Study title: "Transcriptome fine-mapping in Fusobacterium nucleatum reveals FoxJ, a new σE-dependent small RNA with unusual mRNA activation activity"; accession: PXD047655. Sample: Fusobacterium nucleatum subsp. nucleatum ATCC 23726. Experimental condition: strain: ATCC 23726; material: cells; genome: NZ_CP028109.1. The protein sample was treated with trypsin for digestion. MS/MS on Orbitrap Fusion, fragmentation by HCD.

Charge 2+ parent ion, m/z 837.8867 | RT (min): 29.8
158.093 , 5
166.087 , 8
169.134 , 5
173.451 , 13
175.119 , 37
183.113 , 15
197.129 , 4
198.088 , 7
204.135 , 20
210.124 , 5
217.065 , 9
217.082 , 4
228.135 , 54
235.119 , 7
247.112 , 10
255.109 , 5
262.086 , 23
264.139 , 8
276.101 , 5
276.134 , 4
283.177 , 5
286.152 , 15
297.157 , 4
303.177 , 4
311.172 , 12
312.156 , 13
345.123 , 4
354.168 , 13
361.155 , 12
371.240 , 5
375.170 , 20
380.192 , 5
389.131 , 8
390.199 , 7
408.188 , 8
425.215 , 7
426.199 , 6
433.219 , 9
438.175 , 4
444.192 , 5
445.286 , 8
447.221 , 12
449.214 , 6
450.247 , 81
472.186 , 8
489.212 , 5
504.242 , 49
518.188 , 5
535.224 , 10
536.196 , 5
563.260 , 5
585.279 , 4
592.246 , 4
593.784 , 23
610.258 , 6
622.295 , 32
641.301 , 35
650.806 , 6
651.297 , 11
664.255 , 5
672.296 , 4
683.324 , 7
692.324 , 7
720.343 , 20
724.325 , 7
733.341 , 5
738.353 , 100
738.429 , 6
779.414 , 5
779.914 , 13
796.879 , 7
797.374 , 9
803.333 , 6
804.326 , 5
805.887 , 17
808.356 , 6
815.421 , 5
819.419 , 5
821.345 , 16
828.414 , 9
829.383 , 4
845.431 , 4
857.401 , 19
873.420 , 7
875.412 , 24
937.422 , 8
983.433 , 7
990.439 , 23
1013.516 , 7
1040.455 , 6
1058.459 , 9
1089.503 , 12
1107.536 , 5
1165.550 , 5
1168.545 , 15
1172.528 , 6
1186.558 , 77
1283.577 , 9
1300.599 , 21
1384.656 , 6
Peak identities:
204.135	y(2) +GK
390.199	y(4) +GE
447.221	y(5) +G
504.242	y(6) +G
641.301	y(7) +H
738.353	y(8) +P
875.412	y(9) +H
990.439	y(10) +D
1089.503	y(11) +V
1186.558	y(12) +P
593.784	y(12)^2
1300.599	y(13) +N
650.806	y(13)^2
724.325	y(14)^2 +M[Oxidation]
228.135	b(3) +GAV
375.170	b(4) +M[Oxidation]
489.212	b(5) +N
937.422	b(9)
720.343	y(8)-H2O
857.401	y(9)-H2O
1168.545	y(12)-H2O
1283.577	y(13)-NH3
692.324	y(14)-CH4SO^2
210.124	b(3)-H2O
311.172	b(4)-CH4SO
425.215	b(5)-CH4SO
472.186	b(5)-NH3
873.420	b(9)-CH4SO
1107.536	b(11)-CH4SO
805.887	precursor-CH4SO^2
169.134	int PV-CO
197.129	int PV
235.119	int HP
247.112	int VM[Oxidation]
262.086	int M[Oxidation]N
312.156	int PVD
361.155	int VM[Oxidation]N
426.199	int NPVD
449.214	int PVDH
535.224	int PHGGGE
683.324	int PVDHPH
Putative peptide: GAVM[Oxidation]NPVDHPHGGGEGK
Estimated confidence: 99%
Could also be: none found
Modified residues: oxidation on M4
Molecular formula: C69H107N23O24S
Calculated monoisotopic mass: 1673.7580 Da
Intensity explained: 58%
Bond coverage: 12 of 16
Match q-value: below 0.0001
Protein: Large ribosomal subunit protein uL2 (rplB, Q8RIF8)
Location: 222-238
Stretches of unproven order: G1-V3, G14-E15, G16-K17